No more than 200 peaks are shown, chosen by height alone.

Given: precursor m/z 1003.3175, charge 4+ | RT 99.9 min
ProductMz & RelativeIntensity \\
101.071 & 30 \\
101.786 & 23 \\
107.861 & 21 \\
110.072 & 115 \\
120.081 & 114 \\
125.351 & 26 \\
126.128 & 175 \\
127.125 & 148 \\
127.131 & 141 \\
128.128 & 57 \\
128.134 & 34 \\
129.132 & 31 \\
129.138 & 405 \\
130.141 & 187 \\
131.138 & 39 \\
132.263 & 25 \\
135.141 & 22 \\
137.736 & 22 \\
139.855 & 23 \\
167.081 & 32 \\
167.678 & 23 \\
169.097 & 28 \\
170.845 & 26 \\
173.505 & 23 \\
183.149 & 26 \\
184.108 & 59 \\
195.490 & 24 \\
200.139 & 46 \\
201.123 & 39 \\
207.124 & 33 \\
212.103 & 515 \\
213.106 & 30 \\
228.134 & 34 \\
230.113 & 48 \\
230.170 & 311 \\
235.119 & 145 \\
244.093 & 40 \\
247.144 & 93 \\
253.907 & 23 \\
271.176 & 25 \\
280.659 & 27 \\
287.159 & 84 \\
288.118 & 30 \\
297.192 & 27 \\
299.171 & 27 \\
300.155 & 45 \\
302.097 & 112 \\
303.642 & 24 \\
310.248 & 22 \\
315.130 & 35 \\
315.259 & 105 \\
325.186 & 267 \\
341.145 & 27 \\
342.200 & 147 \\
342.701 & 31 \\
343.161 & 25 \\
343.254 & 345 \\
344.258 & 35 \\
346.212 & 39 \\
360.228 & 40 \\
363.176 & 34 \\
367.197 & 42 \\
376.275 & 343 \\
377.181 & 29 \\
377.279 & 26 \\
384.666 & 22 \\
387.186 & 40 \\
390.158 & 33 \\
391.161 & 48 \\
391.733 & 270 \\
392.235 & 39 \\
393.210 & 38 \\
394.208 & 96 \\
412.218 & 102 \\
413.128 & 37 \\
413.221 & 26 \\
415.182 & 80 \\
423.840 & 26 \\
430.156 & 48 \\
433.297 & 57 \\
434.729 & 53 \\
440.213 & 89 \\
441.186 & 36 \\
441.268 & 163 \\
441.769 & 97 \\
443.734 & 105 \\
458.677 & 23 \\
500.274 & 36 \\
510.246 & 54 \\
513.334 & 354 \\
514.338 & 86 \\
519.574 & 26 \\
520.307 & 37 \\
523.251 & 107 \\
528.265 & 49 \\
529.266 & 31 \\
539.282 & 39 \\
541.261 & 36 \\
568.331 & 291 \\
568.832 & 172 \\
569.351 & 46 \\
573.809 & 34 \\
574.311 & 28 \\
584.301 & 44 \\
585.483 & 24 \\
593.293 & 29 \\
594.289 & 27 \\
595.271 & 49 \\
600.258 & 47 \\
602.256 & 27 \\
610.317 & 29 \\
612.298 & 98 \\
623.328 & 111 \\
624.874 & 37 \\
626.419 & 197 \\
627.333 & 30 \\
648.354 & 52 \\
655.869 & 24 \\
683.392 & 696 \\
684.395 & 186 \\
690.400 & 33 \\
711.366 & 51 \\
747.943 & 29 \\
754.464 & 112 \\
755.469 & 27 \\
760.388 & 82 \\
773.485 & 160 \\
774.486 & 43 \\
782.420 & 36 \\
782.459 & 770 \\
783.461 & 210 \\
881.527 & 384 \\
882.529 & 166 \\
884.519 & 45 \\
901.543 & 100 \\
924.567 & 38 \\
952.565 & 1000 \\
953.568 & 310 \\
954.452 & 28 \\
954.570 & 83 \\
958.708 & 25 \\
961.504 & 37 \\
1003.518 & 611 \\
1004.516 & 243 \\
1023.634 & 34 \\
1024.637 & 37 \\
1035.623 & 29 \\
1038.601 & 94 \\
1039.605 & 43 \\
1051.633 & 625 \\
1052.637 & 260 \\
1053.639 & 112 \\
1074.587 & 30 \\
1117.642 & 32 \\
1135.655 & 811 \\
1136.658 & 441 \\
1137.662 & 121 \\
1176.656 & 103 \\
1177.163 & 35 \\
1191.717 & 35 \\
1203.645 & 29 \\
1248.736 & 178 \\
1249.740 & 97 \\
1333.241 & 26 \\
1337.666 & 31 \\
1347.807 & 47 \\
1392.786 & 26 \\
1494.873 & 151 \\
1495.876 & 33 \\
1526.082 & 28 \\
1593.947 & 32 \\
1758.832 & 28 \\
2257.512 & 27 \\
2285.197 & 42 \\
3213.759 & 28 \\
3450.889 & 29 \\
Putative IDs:
- [+229.1629]-LPENVVAVPNLSEAVQDADLLVFVIPHQFIHK[+229.1629]: 99%
Modifications: a TMT 6/10/11-plex tag on the N-terminus and a TMT 6/10/11-plex tag on K32 | Chemical formula: C181[13C]8H299N43[15N]2O50 | Calculated monoisotopic mass: 4009.2447 Da | Precursor error: -0.9 ppm | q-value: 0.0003 | Protein: Glycerol-3-phosphate dehydrogenase 1-like protein (Gpd1l, Q3ULJ0) | Location: 71-102 | Order taken from the database: P2-E3, P9-L21
Identified fragments:
101.071  imm Q
110.072  imm H
120.081  imm F
126.128  reporter ion
127.125  reporter ion
127.131  reporter ion
128.128  reporter ion
128.134  reporter ion
129.132  reporter ion
129.138  reporter ion
130.141  reporter ion
131.138  reporter ion
184.108  PN-CO internal
200.139  NL-CO internal
201.123  LS internal
207.124  PH-CO internal
212.103  PN internal
213.106  PN internal isotope
228.134  NL internal
230.170  whole tag
235.119  PH internal
244.093  EN internal
247.144  VF internal
288.118  SEA internal
299.171  AVQ internal
300.155  EAV internal
302.097  DAD internal
315.130  QDA internal
315.259  a1
325.186  PNL internal
341.145  PEN internal
342.200  DLL internal
343.161  ENV internal
343.254  b1
344.258  b1 isotope
346.212  VFV internal
360.228  LVF internal
363.176  PHQ internal
376.275  y1
377.279  y1 isotope
387.186  SEAV internal
412.218  PNLS internal
413.221  PNLS internal isotope
415.182  DADL internal
430.156  QDAD internal
440.213  PENV internal
441.268  DLLV internal
510.246  PHQF internal
513.334  y2
514.338  y2 isotope
539.282  PENVV internal
541.261  PNLSE internal
568.331  y7++
568.832  y7++ isotope
569.351  b3
610.317  PENVVA internal
612.298  PNLSEA internal
623.328  PHQFI internal
624.874  y8++
626.419  y3
683.392  b4
684.395  b4 isotope
747.943  y10++
754.464  a5
755.469  a5 isotope
760.388  PHQFIH internal
773.485  y4
774.486  y4 isotope
782.459  b5
783.461  b5 isotope
881.527  b6
882.529  b6 isotope
884.519  y5-NH3
901.543  y5
924.567  a7
952.565  b7
953.568  b7 isotope
954.570  b7 2nd isotope
1023.634  a8
1024.637  a8 isotope
1038.601  y6
1039.605  y6 isotope
1051.633  b8
1052.637  b8 isotope
1053.639  b8 2nd isotope
1135.655  y7
1136.658  y7 isotope
1137.662  y7 2nd isotope
1248.736  y8
1249.740  y8 isotope
1347.807  y9
1494.873  y10
1495.876  y10 isotope
1593.947  y11

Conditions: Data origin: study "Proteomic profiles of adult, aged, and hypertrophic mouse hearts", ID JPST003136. Sampled organism(s): Mus musculus. Sample details: strain: C57BL/6J; material: heart left ventricle. The digestion used trypsin. The instrument in this experiment was Q Exactive; ions were fragmented by HCD.